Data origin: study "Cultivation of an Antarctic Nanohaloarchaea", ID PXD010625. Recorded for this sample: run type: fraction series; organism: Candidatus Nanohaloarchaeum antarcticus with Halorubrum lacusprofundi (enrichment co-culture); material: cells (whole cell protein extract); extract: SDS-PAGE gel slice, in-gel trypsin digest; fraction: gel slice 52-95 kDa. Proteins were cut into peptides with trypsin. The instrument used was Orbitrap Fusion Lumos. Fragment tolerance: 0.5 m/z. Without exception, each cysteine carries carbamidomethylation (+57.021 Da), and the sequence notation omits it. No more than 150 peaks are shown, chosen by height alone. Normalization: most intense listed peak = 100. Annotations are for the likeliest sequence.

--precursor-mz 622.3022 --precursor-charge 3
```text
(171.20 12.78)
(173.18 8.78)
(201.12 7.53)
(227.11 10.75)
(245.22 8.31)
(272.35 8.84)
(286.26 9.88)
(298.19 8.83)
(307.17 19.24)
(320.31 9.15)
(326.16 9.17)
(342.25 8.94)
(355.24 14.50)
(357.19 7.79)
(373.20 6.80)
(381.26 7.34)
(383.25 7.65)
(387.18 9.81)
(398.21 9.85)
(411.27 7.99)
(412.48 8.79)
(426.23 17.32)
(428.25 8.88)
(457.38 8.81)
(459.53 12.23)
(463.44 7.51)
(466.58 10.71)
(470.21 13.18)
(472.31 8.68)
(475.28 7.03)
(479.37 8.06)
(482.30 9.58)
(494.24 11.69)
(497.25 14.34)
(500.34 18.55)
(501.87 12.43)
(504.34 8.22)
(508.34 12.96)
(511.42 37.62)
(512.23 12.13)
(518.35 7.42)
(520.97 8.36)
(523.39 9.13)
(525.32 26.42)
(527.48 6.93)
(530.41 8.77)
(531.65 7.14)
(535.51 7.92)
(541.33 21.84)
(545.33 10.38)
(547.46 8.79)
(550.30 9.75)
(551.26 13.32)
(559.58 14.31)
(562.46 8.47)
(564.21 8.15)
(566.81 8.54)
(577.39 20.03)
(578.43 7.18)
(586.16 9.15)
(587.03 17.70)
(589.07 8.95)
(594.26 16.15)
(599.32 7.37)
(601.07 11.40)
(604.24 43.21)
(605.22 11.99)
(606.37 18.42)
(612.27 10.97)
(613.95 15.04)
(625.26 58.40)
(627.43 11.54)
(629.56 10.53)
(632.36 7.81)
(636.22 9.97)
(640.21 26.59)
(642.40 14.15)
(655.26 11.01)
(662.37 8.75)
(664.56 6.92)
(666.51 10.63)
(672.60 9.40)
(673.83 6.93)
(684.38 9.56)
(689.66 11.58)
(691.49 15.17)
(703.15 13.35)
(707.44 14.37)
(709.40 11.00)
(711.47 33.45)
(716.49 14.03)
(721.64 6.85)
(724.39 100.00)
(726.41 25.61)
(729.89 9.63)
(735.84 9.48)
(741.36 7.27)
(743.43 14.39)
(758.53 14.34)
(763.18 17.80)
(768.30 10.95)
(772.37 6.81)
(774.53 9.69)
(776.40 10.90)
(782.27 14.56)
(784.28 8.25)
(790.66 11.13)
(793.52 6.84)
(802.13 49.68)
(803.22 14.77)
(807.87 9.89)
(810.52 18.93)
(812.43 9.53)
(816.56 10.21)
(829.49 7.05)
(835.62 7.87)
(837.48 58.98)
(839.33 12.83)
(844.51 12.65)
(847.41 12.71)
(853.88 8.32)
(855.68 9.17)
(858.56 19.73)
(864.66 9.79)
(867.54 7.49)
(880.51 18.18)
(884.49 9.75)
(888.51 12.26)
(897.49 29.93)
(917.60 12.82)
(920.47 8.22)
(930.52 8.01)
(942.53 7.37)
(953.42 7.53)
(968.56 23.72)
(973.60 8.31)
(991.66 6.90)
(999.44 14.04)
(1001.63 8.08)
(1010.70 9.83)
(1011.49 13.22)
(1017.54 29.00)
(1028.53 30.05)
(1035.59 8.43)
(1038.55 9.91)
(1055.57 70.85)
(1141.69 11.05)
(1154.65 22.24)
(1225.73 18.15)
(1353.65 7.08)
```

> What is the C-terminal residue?
Residue: lysine (K).

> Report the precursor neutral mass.
From (m/z − 1.00728) × 3 we get 1863.885 Da.

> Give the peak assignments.
y2 (307.17), y4 (511.42), y5 (625.26), y6 (724.39), y7 (837.48), y8 (968.56), y9 (1055.57), y10 (1154.65), y11 (1225.73), y12 (1353.65), y14²⁺ (790.66), b2 (171.20), b3 (286.26), b4 (383.25), b7 (711.47), b8 (810.52), b9 (897.49), b10 (1028.53), b11 (1141.69), b8-NH3 (793.52), b5-H2O or y4-NH3 (494.24)

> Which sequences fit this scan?
1. GIDPEQAVSMIVNGFCK, 99%

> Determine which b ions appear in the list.
b2, b3, b4, b7, b8, b9, b10 and b11.

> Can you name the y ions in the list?
y2, y4, y5, y6, y7, y8, y9, y10, y11, y12 and y14.

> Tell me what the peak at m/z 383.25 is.
The peak at m/z 383.25 belongs to b4, i.e. the first 4 residues (GIDP), charge 1+.

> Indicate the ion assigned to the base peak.
Assignment for m/z 724.39: y6, i.e. the last 6 residues (VNGFCK), charge 1+.